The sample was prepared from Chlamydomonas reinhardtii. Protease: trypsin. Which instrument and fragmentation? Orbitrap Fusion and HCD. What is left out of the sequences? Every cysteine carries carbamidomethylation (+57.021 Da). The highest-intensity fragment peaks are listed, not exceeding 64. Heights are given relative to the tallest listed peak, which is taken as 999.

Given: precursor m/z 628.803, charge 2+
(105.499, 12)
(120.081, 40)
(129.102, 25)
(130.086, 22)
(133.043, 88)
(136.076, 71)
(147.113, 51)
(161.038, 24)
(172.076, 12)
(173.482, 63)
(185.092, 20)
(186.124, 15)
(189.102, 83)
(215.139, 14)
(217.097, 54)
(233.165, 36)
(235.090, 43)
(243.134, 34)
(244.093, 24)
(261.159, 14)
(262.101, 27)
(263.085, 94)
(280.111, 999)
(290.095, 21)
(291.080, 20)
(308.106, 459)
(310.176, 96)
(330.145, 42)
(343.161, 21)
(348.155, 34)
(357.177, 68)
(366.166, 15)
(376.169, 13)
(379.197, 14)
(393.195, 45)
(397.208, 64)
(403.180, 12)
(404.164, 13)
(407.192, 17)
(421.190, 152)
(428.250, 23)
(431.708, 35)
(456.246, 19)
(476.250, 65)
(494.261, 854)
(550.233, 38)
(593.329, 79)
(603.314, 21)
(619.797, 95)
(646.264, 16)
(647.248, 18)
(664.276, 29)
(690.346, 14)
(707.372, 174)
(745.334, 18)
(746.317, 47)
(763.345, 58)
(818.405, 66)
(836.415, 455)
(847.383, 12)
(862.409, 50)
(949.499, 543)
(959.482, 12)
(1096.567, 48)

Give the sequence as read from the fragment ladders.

Precursor at m/z 628.803 and 2+, hence neutral mass 1255.591 Da.

We read the y series from the C-terminus, starting from water plus a proton (19.018):
y1 147.113: +128.095 = K
y2 310.176: +163.063 = Y
y3 397.208: +87.032 = S
y4 494.261: +97.053 = P
y5 593.329: +99.068 = V
y6 707.372: +114.043 = N
y7 836.415: +129.043 = E
y8 949.499: +113.084 = L/I
y9 1096.567: +147.068 = F
What remains between the final y ion and the whole peptide (MH+)? 160.03 = C(+57.02)

The b ladder begins at 1.007 (a proton) and is read from the N-terminus:
b2 308.106: +307.099 = maybe C(+57.02) + F; order not shown
b3 421.190: +113.084 = L/I
b4 550.233: +129.043 = E
b5 664.276: +114.043 = N
b6 763.345: +99.069 = V

The peptide in the match is CFIENVPSYK, at 1255.591 Da by calculation. Caveat: nothing in these steps tells L from I.

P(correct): 99%
Matched peaks:
mz,ion
280.111,a2
494.261,y4
949.499,y8
308.106,b2
836.415,y7
707.372,y6
421.190,b3
310.176,y2
619.797,precursor-H2O²⁺
133.043,a1
593.329,y5
136.076,immonium Y
357.177,int IEN
818.405,y7-H2O
476.250,y4-H2O
397.208,y3
763.345,b6
147.113,y1
1096.567,y9
746.317,b6-NH3
393.195,a3
330.145,int PSY-H2O
120.081,immonium F
550.233,b4
233.165,int FI-CO
348.155,int PSY
243.134,int IE
664.276,b5
129.102,y1-H2O
244.093,int EN
130.086,y1-NH3
343.161,int ENV
290.095,b2-H2O
185.092,int PS
456.246,int IENV
745.334,b6-H2O
647.248,b5-NH3
646.264,b5-H2O
261.159,int FI
690.346,y6-NH3
215.139,int IE-CO
379.197,y3-H2O
403.180,b3-H2O